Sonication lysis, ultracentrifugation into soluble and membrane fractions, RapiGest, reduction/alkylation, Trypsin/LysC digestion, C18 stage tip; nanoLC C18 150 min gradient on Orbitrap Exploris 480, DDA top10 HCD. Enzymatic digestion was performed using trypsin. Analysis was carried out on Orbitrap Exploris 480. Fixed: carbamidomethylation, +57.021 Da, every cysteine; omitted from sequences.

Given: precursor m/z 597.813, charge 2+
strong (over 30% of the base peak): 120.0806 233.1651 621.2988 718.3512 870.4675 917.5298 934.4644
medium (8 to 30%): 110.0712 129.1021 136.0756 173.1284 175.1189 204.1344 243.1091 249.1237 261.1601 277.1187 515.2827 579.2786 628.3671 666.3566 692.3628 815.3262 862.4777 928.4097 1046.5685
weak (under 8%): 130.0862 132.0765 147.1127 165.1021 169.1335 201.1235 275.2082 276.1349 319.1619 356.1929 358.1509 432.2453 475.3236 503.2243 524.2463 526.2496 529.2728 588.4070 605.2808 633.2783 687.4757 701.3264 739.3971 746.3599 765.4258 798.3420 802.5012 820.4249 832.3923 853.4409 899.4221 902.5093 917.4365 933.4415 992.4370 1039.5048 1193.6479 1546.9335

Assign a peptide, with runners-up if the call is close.
FINQIM[+15.9949]LDGK (prob. 0.99)

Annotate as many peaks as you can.
147.1127 -> y1, 204.1344 -> y2, 319.1619 -> y3, 432.2453 -> y4, 579.2786 -> y5, 692.3628 -> y6, 820.4249 -> y7, 934.4644 -> y8, 261.1601 -> b2, 129.1021 -> y1-H2O, 130.0862 -> y1-NH3, 515.2827 -> y5-CH4SO, 628.3671 -> y6-CH4SO, 870.4675 -> y8-CH4SO, 917.4365 -> y8-NH3, 746.3599 -> b6-NH3, 233.1651 -> a2, 356.1929 -> int. INQ, 503.2243 -> int. NQIM[+15.9949], 120.0806 -> immonium F
Probably mixed in: FQYGHLITNPPYGER [z=3] - 175.1189 -> y1, 276.1349 -> b2, 524.2463 -> y4, 621.2988 -> y5, 633.2783 -> b5, 718.3512 -> y6, 832.3923 -> y7, 933.4415 -> y8